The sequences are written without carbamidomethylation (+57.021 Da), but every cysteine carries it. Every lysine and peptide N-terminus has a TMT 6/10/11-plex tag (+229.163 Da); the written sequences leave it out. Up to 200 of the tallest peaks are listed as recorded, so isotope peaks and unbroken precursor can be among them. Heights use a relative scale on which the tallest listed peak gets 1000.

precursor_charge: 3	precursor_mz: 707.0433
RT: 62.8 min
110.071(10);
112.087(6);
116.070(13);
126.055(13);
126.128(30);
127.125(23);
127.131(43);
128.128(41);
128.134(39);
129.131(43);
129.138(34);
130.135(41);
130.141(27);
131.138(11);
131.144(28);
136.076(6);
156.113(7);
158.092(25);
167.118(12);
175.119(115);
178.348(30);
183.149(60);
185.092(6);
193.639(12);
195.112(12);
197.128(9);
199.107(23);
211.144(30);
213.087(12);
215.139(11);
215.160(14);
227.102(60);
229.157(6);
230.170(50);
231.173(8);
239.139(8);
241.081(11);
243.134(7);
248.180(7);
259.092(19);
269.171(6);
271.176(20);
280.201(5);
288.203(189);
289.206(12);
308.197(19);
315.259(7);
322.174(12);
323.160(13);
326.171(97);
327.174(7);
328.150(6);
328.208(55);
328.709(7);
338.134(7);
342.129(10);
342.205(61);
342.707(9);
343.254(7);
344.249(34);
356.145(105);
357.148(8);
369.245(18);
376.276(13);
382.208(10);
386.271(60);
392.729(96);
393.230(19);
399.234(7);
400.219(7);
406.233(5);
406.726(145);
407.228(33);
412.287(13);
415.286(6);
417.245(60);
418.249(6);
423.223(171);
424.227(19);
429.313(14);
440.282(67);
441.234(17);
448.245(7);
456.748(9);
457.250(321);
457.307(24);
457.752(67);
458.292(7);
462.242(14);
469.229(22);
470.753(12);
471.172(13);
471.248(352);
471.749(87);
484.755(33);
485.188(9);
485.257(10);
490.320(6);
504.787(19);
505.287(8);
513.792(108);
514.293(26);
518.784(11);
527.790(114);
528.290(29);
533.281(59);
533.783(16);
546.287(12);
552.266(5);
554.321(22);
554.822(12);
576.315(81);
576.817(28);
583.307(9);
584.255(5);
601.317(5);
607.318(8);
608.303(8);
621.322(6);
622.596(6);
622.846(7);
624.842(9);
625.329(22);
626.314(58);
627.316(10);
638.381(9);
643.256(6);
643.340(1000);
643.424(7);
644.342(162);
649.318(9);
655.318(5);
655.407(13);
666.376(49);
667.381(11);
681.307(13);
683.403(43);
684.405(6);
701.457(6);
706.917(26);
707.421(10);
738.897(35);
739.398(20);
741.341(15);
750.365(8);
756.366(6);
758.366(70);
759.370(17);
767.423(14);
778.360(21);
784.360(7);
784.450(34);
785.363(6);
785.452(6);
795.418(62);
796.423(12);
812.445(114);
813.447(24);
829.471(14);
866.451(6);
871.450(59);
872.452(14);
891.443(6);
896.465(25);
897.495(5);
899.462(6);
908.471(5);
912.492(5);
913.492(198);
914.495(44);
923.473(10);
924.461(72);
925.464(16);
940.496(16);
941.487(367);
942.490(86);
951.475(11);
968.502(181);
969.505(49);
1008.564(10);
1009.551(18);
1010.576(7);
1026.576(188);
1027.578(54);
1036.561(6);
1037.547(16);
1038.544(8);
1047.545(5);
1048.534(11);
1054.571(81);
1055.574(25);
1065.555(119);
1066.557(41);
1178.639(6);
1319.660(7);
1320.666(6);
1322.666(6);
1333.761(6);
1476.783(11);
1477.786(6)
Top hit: RAPEEELPPLDPEEIR
Estimated probability: 99%
Competing matches: none in contention
PTMs: only the fixed ones
Formula: C90[13C]4H152N23[15N]O31
Calculated mass: 2118.1160 Da
Mass error: -3.7 ppm
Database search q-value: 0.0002
Source protein: Ribonucleoprotein PTB-binding 1 (RAVER1, Q8IY67)
Organism: Homo sapiens
Neutral mass: 2118.108 Da
Annotation: 112.087 imm. R-NH3, 126.128 reporter ion, 127.125 reporter ion, 127.131 reporter ion, 128.128 reporter ion, 128.134 reporter ion, 129.131 reporter ion, 129.138 reporter ion, 130.135 reporter ion, 130.141 reporter ion, 131.138 reporter ion, 131.144 reporter ion, 158.092 y1-NH3, 167.118 PP-CO internal, 175.119 y1, 183.149 LP-CO internal, 185.092 DP-CO internal, 193.639 b1^2, 195.112 PP internal, 199.107 PE-CO internal, 211.144 LP internal, 213.087 DP internal, 215.139 EL-CO internal, 227.102 PE internal, 229.157 b2^2, 230.170 cleaved tag, 231.173 cleaved tag isotope, 241.081 EE-H2O internal, 243.134 EL internal, 259.092 EE internal, 269.171 b3-NH3^2, 271.176 y2-NH3, 288.203 y2, 289.206 y2 isotope, 308.197 LPP internal, 322.174 y5^2, 326.171 PLD internal, 327.174 PLD internal isotope, 338.134 PEE-H2O internal, 342.129 DPE internal, 342.205 b4^2, 342.707 b4^2 isotope, 356.145 PEE internal, 357.148 PEE internal isotope, 386.271 b1, 399.234 y3-H2O, 400.219 y3-NH3, 406.726 b5^2, 407.228 b5^2 isotope, 417.245 y3, 418.249 y3 isotope, 423.223 PPLD internal, 424.227 PPLD internal isotope, 429.313 a2, 440.282 b2-NH3, 457.307 b2, 462.242 b6-H2O^2, 469.229 EELP internal, 471.172 DPEE internal, 471.248 b6^2, 471.749 b6^2 isotope, 484.755 y8^2, 485.188 PEEE internal, 485.257 y8^2 isotope, 518.784 b7-H2O^2, 527.790 b7^2, 528.290 b7^2 isotope, 533.281 y9^2, 533.783 y9^2 isotope, 546.287 y4, 552.266 PLDPE internal, 576.315 b8^2, 576.817 b8^2 isotope, 624.842 b9^2, 625.329 y5-H2O, 626.314 y5-NH3, 627.316 y5-NH3 isotope, 643.340 y5, 644.342 y5 isotope, 649.318 PPLDPE internal, 655.407 a4, 666.376 b4-NH3, 667.381 b4-NH3 isotope, 681.307 PLDPEE internal, 683.403 b4, 684.405 b4 isotope, 738.897 b11^2, 739.398 b11^2 isotope, 741.341 y6-NH3, 758.366 y6, 759.370 y6 isotope, 784.450 a5, 785.452 a5 isotope, 795.418 b5-NH3, 796.423 b5-NH3 isotope, 812.445 b5, 813.447 b5 isotope, 871.450 y7, 872.452 y7 isotope, 913.492 a6, 914.495 a6 isotope, 923.473 b6-H2O, 924.461 b6-NH3, 925.464 b6-NH3 isotope, 941.487 b6, 942.490 b6 isotope, 951.475 y8-NH3, 968.502 y8, 969.505 y8 isotope, 1026.576 a7, 1027.578 a7 isotope, 1036.561 b7-H2O, 1037.547 b7-NH3, 1038.544 b7-NH3 isotope, 1047.545 y9-H2O, 1048.534 y9-NH3, 1054.571 b7, 1055.574 b7 isotope, 1065.555 y9, 1066.557 y9 isotope, 1178.639 y10, 1476.783 b11, 1477.786 b11 isotope

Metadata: Species listed for the study: Homo sapiens and Mus musculus. Recorded for this sample: material: patient-derived xenograft tumor; clinical group: ER-positive breast cancer; fraction: 04. Digestion enzyme: trypsin. For these measurements the instrument was LTQ Orbitrap and fragmentation was done by HCD.